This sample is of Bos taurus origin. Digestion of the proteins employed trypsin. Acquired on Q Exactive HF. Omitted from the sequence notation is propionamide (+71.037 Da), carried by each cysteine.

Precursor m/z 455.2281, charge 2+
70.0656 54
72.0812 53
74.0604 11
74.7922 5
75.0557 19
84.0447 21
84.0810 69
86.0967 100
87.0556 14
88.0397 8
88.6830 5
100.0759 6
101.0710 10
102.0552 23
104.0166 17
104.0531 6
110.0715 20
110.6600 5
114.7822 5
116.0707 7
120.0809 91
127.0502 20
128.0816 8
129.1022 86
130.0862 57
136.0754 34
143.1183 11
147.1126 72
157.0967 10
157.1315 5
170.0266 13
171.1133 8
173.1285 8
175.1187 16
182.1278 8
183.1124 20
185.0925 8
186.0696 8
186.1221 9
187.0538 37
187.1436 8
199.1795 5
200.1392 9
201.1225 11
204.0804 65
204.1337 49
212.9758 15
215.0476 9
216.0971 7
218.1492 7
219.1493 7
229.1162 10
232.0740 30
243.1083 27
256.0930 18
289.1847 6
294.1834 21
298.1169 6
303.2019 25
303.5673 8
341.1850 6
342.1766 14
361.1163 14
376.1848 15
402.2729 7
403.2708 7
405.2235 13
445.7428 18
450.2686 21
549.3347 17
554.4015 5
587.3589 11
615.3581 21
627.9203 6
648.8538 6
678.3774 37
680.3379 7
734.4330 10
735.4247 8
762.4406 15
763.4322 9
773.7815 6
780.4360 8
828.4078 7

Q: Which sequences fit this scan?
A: GCEVFVGK
Confidence: 99%

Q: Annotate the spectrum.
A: 72.08 (V immonium); 84.04 (E-H2O immonium); 84.08 (K-NH3 immonium); 102.06 (E immonium); 120.08 (F immonium); 129.10 (y1-H2O); 130.09 (y1-NH3); 147.11 (y1); 186.12 (y2-H2O); 204.08 (a2); 204.13 (y2); 232.07 (b2); 303.20 (y3); 361.12 (b3); 376.18 (int EVF); 450.27 (y4); 549.33 (y5); 678.38 (y6)